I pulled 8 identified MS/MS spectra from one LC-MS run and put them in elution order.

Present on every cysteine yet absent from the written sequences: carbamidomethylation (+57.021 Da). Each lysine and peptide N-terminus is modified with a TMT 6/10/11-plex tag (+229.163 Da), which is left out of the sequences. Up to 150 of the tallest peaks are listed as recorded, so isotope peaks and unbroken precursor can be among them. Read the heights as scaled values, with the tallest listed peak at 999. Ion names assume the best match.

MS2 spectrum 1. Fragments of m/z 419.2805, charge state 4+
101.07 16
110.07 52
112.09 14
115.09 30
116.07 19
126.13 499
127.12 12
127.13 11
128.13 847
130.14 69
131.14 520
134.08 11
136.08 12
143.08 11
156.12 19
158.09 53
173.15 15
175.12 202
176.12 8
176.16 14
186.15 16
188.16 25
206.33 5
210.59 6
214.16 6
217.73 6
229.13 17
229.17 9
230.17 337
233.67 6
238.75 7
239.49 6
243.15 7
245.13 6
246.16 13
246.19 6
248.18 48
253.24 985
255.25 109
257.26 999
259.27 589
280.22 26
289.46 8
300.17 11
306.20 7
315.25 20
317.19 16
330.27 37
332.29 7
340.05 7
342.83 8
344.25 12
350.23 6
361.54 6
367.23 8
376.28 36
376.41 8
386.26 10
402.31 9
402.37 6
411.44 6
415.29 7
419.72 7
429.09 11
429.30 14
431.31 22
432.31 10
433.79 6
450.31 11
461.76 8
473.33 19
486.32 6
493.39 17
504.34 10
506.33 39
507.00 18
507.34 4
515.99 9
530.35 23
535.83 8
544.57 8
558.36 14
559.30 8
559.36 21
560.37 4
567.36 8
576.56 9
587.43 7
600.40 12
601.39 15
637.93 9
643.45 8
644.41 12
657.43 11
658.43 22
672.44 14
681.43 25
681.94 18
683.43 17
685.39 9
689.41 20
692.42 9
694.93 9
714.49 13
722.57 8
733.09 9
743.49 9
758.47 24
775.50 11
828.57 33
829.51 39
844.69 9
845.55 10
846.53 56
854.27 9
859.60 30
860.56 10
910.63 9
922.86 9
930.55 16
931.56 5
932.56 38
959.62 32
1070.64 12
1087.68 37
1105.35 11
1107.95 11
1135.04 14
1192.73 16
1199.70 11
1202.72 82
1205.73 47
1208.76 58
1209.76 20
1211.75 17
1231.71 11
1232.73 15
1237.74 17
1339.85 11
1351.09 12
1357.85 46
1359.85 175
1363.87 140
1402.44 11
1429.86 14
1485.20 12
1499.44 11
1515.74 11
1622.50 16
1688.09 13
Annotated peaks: 175.12 y1, 246.16 y2, 317.19 y3, 775.50 y5, 846.53 y6, 959.62 y7, 1087.68 y8, 587.43 b1, 828.57 b3, 450.31 b4^2, 158.09 y1-17, 229.13 y2-17, 300.17 y3-17, 657.43 y4-17, 758.47 y5-17, 829.51 y6-17, 535.83 y8-17^2, 101.07 imm Q, 112.09 imm R-17, 230.17 intact tag, 126.13 reporter ion, 127.13 reporter ion, 128.13 reporter ion, 130.14 reporter ion, 131.14 reporter ion
Sequence: KQLATKAAR
Assignment confidence: fairly confident, 90%
Monoisotopic mass: 1673.0921 Da; Bonds covered: 7 of 8

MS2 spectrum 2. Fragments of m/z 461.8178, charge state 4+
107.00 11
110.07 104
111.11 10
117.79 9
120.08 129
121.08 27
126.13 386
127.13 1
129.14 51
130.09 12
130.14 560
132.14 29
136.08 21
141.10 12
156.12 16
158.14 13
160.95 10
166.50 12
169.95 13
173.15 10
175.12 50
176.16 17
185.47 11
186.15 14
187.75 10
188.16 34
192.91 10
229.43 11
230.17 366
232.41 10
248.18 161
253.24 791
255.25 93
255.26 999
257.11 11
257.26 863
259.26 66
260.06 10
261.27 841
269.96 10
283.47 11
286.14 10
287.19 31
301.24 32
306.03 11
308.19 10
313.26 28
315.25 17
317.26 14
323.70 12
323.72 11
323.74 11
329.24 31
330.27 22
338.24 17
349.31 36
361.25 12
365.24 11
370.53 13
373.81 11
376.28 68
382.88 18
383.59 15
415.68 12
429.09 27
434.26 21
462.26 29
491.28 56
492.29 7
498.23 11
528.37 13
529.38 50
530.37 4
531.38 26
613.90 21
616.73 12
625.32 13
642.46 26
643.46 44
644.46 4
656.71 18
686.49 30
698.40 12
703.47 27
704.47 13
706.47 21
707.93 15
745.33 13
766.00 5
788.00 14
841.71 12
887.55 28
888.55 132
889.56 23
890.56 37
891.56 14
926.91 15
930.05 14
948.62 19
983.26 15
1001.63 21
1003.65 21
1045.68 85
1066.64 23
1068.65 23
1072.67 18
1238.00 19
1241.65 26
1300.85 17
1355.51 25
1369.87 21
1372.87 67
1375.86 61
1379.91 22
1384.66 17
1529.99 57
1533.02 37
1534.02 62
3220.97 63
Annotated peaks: 376.28 y1, 948.62 y5, 1045.68 y6, 329.24 b1, 686.49 b2, 301.24 a1, 230.17 intact tag, 126.13 reporter ion, 127.13 reporter ion, 129.14 reporter ion, 130.14 reporter ion
Sequence: VKLPSGAKK
Assignment confidence: fairly confident, 90%
Monoisotopic mass: 1843.2430 Da; Bonds covered: 5 of 8

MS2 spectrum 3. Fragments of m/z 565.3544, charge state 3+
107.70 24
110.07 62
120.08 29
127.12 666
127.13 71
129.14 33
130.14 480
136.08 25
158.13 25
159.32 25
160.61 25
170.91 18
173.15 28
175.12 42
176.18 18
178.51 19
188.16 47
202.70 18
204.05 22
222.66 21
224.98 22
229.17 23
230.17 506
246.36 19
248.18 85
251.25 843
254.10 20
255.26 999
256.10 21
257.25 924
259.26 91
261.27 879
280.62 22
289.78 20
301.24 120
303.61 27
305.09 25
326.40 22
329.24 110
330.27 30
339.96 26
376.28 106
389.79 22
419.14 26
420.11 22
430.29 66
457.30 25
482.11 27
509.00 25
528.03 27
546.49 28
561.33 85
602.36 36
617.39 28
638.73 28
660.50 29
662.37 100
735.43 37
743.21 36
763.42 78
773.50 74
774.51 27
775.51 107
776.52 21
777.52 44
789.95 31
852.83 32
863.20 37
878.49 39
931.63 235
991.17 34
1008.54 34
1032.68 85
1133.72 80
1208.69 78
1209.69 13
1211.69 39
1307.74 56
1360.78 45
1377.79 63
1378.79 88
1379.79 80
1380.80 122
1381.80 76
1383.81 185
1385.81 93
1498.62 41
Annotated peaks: 376.28 y1, 931.63 y4, 1032.68 y5, 1133.72 y6, 329.24 b1, 430.29 b2, 561.33 b3, 662.37 b4, 763.42 b5, 301.24 a1, 735.43 a5, 230.17 intact tag, 127.12 reporter ion, 127.13 reporter ion, 129.14 reporter ion, 130.14 reporter ion
Sequence: VTMTTPTKK
Assignment confidence: fairly confident, 90%
Monoisotopic mass: 1693.0417 Da; Bonds covered: 6 of 8

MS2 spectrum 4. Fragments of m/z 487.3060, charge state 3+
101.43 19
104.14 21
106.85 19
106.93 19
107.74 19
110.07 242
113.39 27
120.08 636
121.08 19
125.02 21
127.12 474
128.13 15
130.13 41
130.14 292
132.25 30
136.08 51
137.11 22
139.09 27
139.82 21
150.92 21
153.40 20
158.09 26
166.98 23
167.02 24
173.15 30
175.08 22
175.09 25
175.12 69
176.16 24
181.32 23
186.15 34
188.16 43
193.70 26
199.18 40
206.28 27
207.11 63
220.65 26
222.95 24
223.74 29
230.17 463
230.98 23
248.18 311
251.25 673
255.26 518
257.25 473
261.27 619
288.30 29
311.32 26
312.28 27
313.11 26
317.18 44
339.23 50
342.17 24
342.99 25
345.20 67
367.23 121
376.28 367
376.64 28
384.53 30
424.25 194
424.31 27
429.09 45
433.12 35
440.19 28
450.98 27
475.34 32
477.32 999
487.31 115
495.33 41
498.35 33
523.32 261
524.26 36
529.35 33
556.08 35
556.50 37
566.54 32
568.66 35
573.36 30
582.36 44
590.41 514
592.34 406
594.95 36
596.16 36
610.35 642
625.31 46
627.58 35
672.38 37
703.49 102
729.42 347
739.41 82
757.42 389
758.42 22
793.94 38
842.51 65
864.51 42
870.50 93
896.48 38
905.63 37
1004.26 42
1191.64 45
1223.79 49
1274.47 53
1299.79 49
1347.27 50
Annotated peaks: 376.28 y1, 477.32 y2, 590.41 y3, 703.49 y4, 367.23 b1, 424.25 b2, 523.32 b3, 610.35 b4, 757.42 b5, 870.50 b6, 592.34 b4-18, 739.41 b5-18, 339.23 a1, 495.33 a3, 582.36 a4, 729.42 a5, 842.51 a6, 487.31 precursor^3, 110.07 imm H, 120.08 imm F, 230.17 intact tag, 127.12 reporter ion, 128.13 reporter ion, 130.13 reporter ion, 130.14 reporter ion, 121.08 imm F+i, 758.42 b5+i
Sequence: HGVSFLITK
Assignment confidence: confident, 99%
Monoisotopic mass: 1458.8964 Da; Bonds covered: 8 of 8

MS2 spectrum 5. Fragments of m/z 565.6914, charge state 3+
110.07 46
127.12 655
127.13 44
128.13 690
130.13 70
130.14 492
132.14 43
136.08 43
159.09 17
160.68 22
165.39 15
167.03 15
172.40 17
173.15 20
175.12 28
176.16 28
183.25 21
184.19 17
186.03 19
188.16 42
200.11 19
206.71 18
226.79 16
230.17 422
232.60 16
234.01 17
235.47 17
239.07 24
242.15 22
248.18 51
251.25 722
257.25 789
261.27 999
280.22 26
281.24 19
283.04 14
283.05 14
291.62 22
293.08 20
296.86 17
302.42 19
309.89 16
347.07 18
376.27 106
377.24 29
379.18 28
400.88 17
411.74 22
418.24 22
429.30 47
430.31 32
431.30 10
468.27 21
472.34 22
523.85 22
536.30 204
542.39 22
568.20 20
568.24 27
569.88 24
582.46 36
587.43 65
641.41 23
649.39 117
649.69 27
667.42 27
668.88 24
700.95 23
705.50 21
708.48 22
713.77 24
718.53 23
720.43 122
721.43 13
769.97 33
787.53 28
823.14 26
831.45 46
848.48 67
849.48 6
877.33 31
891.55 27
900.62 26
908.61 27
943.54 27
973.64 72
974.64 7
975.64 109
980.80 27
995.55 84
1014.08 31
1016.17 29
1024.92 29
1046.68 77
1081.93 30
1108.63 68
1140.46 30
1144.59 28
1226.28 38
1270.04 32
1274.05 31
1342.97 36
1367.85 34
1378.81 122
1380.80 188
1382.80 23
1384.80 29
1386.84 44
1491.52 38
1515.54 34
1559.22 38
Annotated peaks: 376.27 y1, 536.30 y2, 649.39 y3, 720.43 y4, 848.48 y5, 995.55 y6, 1108.63 y7, 587.43 b1, 975.64 b4, 1046.68 b5, 523.85 b5^2, 831.45 y5-17, 230.17 intact tag, 127.12 reporter ion, 127.13 reporter ion, 128.13 reporter ion, 130.13 reporter ion, 130.14 reporter ion, 721.43 y4+i, 849.48 y5+i
Sequence: KIFQAICK
Assignment confidence: confident, 99%
Monoisotopic mass: 1694.0522 Da; Bonds covered: 7 of 7

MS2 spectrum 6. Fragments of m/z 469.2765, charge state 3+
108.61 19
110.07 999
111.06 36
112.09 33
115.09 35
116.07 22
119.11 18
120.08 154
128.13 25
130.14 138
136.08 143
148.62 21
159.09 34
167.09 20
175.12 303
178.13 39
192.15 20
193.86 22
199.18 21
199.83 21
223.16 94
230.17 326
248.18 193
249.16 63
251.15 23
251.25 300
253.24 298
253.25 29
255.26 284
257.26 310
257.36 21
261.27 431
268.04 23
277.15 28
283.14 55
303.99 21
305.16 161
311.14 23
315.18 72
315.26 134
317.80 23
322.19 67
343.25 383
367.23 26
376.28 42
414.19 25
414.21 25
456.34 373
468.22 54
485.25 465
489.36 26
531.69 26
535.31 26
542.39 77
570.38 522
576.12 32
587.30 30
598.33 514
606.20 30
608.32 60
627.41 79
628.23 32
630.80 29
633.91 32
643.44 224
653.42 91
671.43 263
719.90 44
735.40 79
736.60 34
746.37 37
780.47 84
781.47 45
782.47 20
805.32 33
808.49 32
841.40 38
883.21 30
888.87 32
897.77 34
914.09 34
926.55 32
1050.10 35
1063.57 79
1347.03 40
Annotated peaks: 175.12 y1, 322.19 y2, 485.25 y3, 598.33 y4, 735.40 y5, 1063.57 y8, 343.25 b1, 456.34 b2, 570.38 b3, 671.43 b4, 808.49 b5, 305.16 y2-17, 653.42 b4-18, 315.26 a1, 542.39 a3, 643.44 a4, 223.16 int HI-28, 249.16 int IY-28, 251.15 int HI, 277.15 int IY, 283.14 int YF-28, 311.14 int YF, 414.21 int HIY, 110.07 imm H, 112.09 imm R-17, 120.08 imm F, 136.08 imm Y, 230.17 intact tag, 128.13 reporter ion, 130.14 reporter ion
Sequence: ILNTHIYFR
Assignment confidence: confident, 99%
Monoisotopic mass: 1404.8081 Da; Bonds covered: 8 of 8

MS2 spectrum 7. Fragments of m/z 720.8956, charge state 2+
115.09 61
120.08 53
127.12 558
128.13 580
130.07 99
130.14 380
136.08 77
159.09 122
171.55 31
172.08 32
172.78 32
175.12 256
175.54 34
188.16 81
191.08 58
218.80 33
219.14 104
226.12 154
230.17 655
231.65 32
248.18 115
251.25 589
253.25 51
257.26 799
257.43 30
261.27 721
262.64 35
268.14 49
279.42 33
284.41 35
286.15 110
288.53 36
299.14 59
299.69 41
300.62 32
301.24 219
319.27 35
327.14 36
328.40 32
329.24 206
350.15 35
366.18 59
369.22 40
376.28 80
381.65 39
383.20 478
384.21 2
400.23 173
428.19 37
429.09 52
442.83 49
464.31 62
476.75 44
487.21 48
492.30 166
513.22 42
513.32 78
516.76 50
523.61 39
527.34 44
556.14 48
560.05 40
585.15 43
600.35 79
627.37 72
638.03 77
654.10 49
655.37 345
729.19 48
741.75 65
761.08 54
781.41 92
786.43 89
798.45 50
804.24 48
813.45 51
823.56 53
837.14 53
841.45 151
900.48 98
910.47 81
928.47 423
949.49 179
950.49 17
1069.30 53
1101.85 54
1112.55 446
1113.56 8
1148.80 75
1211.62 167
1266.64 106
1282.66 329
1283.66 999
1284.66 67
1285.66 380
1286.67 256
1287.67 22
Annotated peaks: 175.12 y1, 400.23 y3, 513.32 y4, 600.35 y5, 786.43 y6, 949.49 y7, 1112.55 y8, 329.24 b1, 492.30 b2, 655.37 b3, 841.45 b4, 928.47 b5, 286.15 y2-17, 383.20 y3-17, 910.47 b5-18, 301.24 a1, 464.31 a2, 627.37 a3, 813.45 a4, 900.48 a5, 513.22 int YYW, 136.08 imm Y, 159.09 imm W, 230.17 intact tag, 127.12 reporter ion, 128.13 reporter ion, 130.14 reporter ion, 384.21 y3-17+i, 950.49 y7+i, 1113.56 y8+i
Sequence: VYYWSLPQR
Assignment confidence: confident, 99%
Monoisotopic mass: 1439.7764 Da; Bonds covered: 7 of 8

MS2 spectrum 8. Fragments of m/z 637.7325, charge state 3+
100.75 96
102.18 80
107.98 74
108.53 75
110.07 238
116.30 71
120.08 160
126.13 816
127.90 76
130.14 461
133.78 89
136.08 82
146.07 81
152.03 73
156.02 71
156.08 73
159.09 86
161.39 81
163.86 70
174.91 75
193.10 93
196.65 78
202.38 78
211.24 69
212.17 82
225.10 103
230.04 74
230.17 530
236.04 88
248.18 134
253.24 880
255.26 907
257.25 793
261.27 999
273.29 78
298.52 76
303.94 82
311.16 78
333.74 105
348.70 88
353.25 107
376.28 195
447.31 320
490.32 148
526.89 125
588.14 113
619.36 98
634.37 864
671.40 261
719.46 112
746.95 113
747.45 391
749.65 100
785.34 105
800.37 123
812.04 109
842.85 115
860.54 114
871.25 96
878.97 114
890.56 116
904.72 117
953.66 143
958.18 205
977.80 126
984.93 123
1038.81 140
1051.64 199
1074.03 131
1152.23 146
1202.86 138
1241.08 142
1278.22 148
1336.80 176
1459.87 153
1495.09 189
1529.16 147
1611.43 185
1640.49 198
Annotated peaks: 376.28 y1, 447.31 y2, 671.40 y4, 1051.64 y8, 634.37 b3, 747.45 b4, 860.54 b5, 719.46 a4, 110.07 imm H, 136.08 imm Y, 230.17 intact tag, 126.13 reporter ion, 130.14 reporter ion
Sequence: YLQIIPLGISHAK
Assignment confidence: confident, 99%
Monoisotopic mass: 1910.1759 Da; Bonds covered: 6 of 12

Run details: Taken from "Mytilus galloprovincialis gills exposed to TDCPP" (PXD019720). This one is from Mytilus galloprovincialis. Sample details: run type: fraction series; material: gills; mixed conditions: control, solvent control (acetone) and TDCPP 10 µg/L at 7 and 28 days; extract: high pH reversed-phase peptide fraction; fraction: fraction 8. Protease used: trypsin. The instrument used was LTQ Orbitrap Elite.